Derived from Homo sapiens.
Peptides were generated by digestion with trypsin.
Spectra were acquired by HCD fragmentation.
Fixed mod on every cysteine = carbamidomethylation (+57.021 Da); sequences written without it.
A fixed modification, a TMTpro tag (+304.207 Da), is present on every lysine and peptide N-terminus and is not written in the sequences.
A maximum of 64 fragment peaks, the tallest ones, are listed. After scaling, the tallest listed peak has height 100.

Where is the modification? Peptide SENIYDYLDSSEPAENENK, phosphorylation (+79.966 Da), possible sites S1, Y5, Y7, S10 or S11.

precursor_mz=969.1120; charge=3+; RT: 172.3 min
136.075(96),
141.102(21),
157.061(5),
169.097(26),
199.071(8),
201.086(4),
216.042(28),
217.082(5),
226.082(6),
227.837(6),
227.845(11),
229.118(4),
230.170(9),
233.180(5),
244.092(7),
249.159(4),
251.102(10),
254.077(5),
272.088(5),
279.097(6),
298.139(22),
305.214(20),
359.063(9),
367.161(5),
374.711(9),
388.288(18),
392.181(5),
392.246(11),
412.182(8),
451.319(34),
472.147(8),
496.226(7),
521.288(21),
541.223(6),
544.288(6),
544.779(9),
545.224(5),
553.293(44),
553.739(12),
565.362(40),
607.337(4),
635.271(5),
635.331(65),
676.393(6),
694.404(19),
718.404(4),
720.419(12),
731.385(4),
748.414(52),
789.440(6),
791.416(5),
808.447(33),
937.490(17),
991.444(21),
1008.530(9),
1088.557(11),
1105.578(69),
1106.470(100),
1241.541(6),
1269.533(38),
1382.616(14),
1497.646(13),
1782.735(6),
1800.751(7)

Site assignment: Y5 (SENIY(ph)DYLDSSEPAENENK). Y5 fits b5 at 991.444 and b6 at 1106.470; the alternative, Y7, fails to. The fragment evidence, b2 at 521.288, b3 at 635.331 and b4 at 748.414, agrees with Y5 but not with S1. The fragment evidence, b5 at 991.444, b6 at 1106.470 and b7 at 1269.533, agrees with Y5 but not with S10.

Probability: 0.99
Peak assignments:
ion	m/z
b6	1106.470
imm(Y)	136.075
y7	1105.578
b3	635.331
b4	748.414
y7 2+	553.293
y2	565.362
b7	1269.533
y1	451.319
y4	808.447
imm(Y(ph))	216.042
PA internal	169.097
EPA internal	298.139
PA-CO internal	141.102
b2	521.288
b5	991.444
tag ion	305.214
y3	694.404
y5	937.490
b8	1382.616
b9	1497.646
a4	720.419
b1	392.246
y7-NH3	1088.557
DY-CO internal	251.102
Y(ph)D internal	359.063
y6	1008.530
y7-NH3 2+	544.779
PAEN internal	412.182
IY(ph)D internal	472.147
SE-H2O internal	199.071
EN internal	244.092
b12	1800.751
y7-H2O 2+	544.288
PAENE internal	541.223
b12-H2O	1782.735
a7	1241.541
EN-H2O internal	226.082
y3-H2O	676.393
DY internal	279.097
DYL internal	392.181
y4-NH3	791.416
SE internal	217.082
AE internal	201.086
b4-NH3	731.385
a3	607.337
LD internal	229.118